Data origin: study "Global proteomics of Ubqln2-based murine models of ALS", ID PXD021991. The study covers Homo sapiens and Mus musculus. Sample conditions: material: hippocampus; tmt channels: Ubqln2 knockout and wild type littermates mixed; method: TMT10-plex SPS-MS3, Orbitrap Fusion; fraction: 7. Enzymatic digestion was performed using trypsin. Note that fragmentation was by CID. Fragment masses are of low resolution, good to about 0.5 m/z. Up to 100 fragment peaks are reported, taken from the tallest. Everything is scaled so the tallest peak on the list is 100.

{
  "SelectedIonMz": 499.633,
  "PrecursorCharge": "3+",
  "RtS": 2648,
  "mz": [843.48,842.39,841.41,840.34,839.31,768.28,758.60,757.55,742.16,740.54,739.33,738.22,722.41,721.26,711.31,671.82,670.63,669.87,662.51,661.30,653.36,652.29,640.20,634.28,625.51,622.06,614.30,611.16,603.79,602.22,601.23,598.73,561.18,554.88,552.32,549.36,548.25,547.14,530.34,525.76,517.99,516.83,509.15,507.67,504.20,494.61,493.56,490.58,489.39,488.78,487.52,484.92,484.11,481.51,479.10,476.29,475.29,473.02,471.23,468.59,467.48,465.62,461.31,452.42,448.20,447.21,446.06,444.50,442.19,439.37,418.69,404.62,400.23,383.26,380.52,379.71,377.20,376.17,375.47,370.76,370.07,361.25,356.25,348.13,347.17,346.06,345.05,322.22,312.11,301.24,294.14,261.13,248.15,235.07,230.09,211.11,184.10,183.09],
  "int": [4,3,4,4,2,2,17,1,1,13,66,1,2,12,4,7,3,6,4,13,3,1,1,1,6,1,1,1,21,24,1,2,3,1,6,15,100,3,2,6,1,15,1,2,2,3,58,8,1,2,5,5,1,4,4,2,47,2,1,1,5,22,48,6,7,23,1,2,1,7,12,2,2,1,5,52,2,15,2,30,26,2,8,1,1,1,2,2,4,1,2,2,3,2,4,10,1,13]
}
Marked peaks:
  370.07 b5^2
  376.17 y1
  377.20 y1 M+1
  379.71 y5^2
  418.69 b6^2
  447.21 y2
  475.29 b7^2
  493.56 prec-H2O^3
  516.83 b8-H2O^2
  548.25 y3
  549.36 y3 M+1
  561.18 b9^2
  602.22 b4
  661.30 y4
  721.26 b5-H2O
  722.41 b5-H2O M+1
  739.33 b5
Possible sequences:
1) [TMT6plex]-VTGDHPITAK[TMT6plex] (confident)
Modified residues: a TMT 6/10/11-plex tag on the N-terminus and a TMT 6/10/11-plex tag on K10
Chemical formula: C61[13C]8H115N15[15N]2O19
Calculated monoisotopic mass: 1495.8764 Da
Matched intensity: 56%
Bonds covered: 6 of 9
Neutral mass: 1495.877 Da
Peptide ends: one end was not made by the enzyme